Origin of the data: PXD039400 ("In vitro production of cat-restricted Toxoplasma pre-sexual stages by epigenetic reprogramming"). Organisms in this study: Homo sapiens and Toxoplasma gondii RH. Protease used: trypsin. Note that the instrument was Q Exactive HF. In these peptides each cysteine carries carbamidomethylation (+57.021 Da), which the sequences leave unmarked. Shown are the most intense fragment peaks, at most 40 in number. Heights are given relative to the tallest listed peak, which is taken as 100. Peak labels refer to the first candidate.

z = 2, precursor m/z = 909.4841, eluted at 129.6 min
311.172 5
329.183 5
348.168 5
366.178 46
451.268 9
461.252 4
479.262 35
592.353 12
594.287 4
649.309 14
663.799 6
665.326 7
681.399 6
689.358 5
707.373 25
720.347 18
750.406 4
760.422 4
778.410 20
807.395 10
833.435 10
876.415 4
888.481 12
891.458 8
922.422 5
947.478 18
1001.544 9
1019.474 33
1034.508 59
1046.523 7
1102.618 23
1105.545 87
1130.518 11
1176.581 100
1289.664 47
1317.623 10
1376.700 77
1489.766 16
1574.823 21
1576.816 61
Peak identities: 649.309 = y6+, 720.347 = y7+ +A, 833.435 = y8+ +L, 947.478 = y9+ +N, 1034.508 = y10+ +S, 1105.545 = y11+ +A, 1176.581 = y12+ +A, 1289.664 = y13+ +L, 1376.700 = y14+ +S, 1576.816 = y16+ +SL, 329.183 = b3+ +IQS, 311.172 = b3-H2O+
Possible identities:
* IQSLSLAASNLAGGTMQR: 99%
Modified residues: none
Chemical formula: C75H132N24O26S
Explained intensity: 58%
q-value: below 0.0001
Source protein: Apical cap protein 1 (BN1205_095600, B9PK14)
Location: 80-97
Organism: Toxoplasma gondii
Neutral mass: 1816.954 Da